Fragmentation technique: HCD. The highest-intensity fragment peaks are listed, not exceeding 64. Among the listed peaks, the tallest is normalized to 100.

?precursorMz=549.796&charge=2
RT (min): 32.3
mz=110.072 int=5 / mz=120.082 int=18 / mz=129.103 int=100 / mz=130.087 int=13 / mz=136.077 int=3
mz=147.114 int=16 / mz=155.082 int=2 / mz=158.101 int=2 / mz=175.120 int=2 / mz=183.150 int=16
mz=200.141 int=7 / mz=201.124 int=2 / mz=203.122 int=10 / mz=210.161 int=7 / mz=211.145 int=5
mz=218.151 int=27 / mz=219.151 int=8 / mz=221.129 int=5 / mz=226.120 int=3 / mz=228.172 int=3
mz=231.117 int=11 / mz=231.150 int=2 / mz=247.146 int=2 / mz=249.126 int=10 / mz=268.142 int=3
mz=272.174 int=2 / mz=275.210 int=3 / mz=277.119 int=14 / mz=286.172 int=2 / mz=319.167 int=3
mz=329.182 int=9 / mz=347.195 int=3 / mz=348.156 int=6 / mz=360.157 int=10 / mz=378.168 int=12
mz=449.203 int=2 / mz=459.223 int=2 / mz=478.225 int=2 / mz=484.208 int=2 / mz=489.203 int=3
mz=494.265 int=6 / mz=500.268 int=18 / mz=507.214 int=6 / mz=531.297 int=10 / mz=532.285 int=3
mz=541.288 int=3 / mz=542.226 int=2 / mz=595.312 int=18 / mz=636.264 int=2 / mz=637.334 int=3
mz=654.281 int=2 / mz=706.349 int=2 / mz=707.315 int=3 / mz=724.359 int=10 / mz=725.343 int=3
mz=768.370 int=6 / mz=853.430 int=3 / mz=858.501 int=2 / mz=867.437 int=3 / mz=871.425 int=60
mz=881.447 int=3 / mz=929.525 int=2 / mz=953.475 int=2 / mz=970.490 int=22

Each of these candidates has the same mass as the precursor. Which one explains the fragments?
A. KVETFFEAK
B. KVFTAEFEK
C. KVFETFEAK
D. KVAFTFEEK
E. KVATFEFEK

The peptide is KVFETFEAK (C).

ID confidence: 0.99
Fragment matches: immonium F at 120.082, y1-18 at 129.103, y1-17 at 130.087, y1 at 147.114, y2-18 at 200.141, y2-17 at 201.124, b2-18 at 210.161, b2-17 at 211.145, y2 at 218.151, int. VF-28 at 219.151, int. TF-28 at 221.129, b2 at 228.172, int. TF-18 at 231.117, int. VF at 247.146, int. TF at 249.126, int. FE at 277.119, y3-18 at 329.182, y3 at 347.195, int. FEA at 348.156, int. FET-18 at 360.157, int. FET at 378.168, int. TFEA at 449.203, y4 at 494.265, int. ETFE at 507.214, parent-17^2 at 541.288, y5 at 595.312, y6-18 at 706.349, y6 at 724.359, y7 at 871.425, b7 at 881.447, y8-17 at 953.475, y8 at 970.490